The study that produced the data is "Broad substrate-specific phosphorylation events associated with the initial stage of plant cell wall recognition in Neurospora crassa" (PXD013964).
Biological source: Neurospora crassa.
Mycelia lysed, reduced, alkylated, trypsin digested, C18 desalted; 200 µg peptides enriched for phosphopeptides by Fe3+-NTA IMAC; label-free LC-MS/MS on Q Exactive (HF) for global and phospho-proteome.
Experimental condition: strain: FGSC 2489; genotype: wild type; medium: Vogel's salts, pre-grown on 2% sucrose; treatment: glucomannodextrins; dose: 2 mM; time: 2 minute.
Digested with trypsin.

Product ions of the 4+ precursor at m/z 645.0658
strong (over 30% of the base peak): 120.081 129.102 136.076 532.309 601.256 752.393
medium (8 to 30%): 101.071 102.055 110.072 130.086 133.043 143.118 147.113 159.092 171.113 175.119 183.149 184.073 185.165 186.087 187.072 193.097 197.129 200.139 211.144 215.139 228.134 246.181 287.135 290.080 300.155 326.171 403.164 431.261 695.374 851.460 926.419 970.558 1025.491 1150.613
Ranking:
1) AKGDNDPLDVC(cam)EIGELVGYTGQVK 0.99
Elemental formula: C110H177N29O40S
Monoisotopic mass: 2576.2428 Da
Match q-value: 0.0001
From protein: Inorganic pyrophosphatase (ipp-1, Q6MVH7)
Order not fixed by the main ion series: A1-K2, G3-D6, P7-D9, C11-I13, G14-L16, G21-Q22
Fragment annotation:
m/z 752.393: y(7)
m/z 136.076: imm(Y)
m/z 129.102: y(1)-H2O
m/z 120.081: b(3)-H2O 2+
m/z 532.309: y(5)
m/z 601.256: b(6)
m/z 290.080: internal C(cam)E
m/z 431.261: y(4)
m/z 926.419: b(9)
m/z 851.460: y(8)
m/z 326.171: internal DPL
m/z 147.113: y(1)
m/z 695.374: y(6)
m/z 300.155: internal EIG
m/z 187.072: internal GE
m/z 133.043: imm(C(cam))
m/z 287.135: internal TGQ
m/z 102.055: imm(E)
m/z 143.118: internal IG-CO
m/z 200.139: b(2)
m/z 183.149: internal PL-CO
m/z 186.087: internal GQ
m/z 171.113: internal IG
m/z 403.164: internal C(cam)EI
m/z 246.181: y(2)
m/z 228.134: internal QV
m/z 130.086: y(1)-NH3
m/z 1025.491: b(10)
m/z 101.071: imm(Q)
m/z 211.144: internal PL
m/z 1150.613: y(11)